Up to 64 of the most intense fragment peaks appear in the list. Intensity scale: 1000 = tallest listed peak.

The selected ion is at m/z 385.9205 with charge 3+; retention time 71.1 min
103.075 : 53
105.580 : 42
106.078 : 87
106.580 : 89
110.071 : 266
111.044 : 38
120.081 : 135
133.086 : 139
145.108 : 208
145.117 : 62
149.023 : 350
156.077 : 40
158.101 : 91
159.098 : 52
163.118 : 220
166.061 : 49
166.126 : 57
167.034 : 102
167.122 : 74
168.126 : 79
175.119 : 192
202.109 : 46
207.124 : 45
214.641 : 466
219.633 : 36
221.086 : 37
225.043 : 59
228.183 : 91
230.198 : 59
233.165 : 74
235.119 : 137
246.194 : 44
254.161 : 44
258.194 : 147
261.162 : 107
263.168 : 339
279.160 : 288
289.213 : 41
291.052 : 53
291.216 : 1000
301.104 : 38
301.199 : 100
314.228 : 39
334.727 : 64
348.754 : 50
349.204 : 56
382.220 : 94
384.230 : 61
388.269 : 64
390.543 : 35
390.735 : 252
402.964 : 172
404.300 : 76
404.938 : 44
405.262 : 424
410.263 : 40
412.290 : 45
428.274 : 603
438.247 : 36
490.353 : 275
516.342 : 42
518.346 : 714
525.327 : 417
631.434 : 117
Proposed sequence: [+144.1021]-LFLLPHK[+144.1021] (high, 95%)
Formula: C52[13C]6H94N12[15N]2O10; Calculated mass: 1154.7419 Da; Precursor mass error: -2.0 ppm; Intensity explained: 57%; Cleavages seen: 6 of 6; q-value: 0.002; Organism: Homo sapiens; Precursor neutral mass: 1154.740 Da
Interpreted peaks: y1 = 291.216 | b3 = 518.346 | y2 = 428.274 | y2^2 = 214.641 | b2 = 405.262 | y3 = 525.327 | y3^2 = 263.168 | a3 = 490.353 | Imm-H = 110.071 | b1 = 258.194 | int. PH = 235.119 | Imm-F = 120.081 | b4 = 631.434 | int. FL = 261.162 | int. FL-28 = 233.165 | a1 = 230.198 | int. PH-28 = 207.124 | y2-18 = 410.263

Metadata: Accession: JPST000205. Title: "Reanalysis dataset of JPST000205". This sample is of Homo sapiens origin. Experimental condition: strain: HCT116; material: cells; health: colorectal cancer; itraq mix: metastatic clone (116, 117) vs non-metastatic parent clone (114, 115). Protein digestion was performed with trypsin. Instrument | LTQ Orbitrap Velos.